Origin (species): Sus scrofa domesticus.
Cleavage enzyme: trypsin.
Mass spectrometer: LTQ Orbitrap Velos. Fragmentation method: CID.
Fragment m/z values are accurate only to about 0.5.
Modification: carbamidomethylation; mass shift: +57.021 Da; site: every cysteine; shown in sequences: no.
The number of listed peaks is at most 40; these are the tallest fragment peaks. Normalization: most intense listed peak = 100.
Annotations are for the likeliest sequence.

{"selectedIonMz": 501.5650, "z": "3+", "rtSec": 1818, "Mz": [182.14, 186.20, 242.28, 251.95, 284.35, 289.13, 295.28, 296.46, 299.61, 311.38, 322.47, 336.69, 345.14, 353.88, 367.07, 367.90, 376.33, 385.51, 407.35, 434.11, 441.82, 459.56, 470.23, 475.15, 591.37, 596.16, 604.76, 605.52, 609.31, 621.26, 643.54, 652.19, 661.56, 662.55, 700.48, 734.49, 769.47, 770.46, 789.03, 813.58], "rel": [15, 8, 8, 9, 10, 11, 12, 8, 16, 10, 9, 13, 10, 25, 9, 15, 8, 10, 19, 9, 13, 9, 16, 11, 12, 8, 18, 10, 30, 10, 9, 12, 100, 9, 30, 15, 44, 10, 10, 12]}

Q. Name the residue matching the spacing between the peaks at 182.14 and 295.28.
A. That is a gap of 113.14, so it matches leucine or isoleucine (L/I) (residue mass 113.08).

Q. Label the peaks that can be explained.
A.
y1: 182.14
b2: 289.13
y2: 295.28
b5++: 311.38
b6++: 367.90
y6++: 385.51
y7++: 441.82
y5-H2O: 591.37
b10++: 604.76
y5: 609.31
b5: 621.26
b11++: 661.56
b6: 734.49
y6: 769.47
y6 M+1: 770.46

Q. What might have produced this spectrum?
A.
1. CKATCLCEGKIY (high, 99%)